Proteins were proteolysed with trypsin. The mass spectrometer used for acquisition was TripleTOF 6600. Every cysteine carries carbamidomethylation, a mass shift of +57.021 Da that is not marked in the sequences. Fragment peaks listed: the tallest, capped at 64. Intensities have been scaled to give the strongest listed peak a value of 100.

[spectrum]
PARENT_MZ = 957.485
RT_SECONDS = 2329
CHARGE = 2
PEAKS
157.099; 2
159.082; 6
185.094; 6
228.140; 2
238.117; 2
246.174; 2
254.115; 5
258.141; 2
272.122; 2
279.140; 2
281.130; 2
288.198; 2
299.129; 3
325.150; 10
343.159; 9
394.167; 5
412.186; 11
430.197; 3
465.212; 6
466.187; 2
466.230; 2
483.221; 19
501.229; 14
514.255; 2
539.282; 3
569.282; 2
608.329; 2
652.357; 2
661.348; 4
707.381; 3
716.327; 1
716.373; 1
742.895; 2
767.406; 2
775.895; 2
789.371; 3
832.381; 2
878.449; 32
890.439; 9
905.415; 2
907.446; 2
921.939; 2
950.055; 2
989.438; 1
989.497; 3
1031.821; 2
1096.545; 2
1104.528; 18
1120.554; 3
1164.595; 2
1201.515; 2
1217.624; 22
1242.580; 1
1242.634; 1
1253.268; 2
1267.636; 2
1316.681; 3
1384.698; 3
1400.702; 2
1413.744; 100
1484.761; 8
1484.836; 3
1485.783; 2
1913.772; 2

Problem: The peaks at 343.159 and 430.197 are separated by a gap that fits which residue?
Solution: Subtraction gives 87.038, which matches the residue mass of serine (S) (87.032).

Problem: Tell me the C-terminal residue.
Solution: Lysine, i.e. K.

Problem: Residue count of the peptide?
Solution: 18 residues in total.

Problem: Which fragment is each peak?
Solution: {"185.09": "int. SP", "238.12": "b3-H2O", "272.12": "int. SPS", "325.15": "b4-H2O", "343.16": "b4", "412.19": "b5-H2O", "430.20": "b5", "483.22": "b6-H2O", "501.23": "b6", "539.28": "int. PSSAPV", "707.38": "y12++", "742.90": "y13++", "878.45": "y16++", "890.44": "y7", "907.45": "b10-H2O", "989.50": "y8", "1104.53": "y9", "1217.62": "y10", "1316.68": "y11", "1400.70": "b14", "1413.74": "y12", "1484.76": "y13"}

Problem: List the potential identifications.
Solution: ASPSSAPVIDVTQFGYFK (99%)

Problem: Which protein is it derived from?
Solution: 60S ribosomal protein like (CEY00_Acc08192, A0A2R6REB1), residues 90 to 107 (other genes whose proteins hold it: 1).

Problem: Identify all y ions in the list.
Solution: y7, y8, y9, y10, y11, y12, y13 and y16.

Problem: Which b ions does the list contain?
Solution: b4, b5, b6 and b14.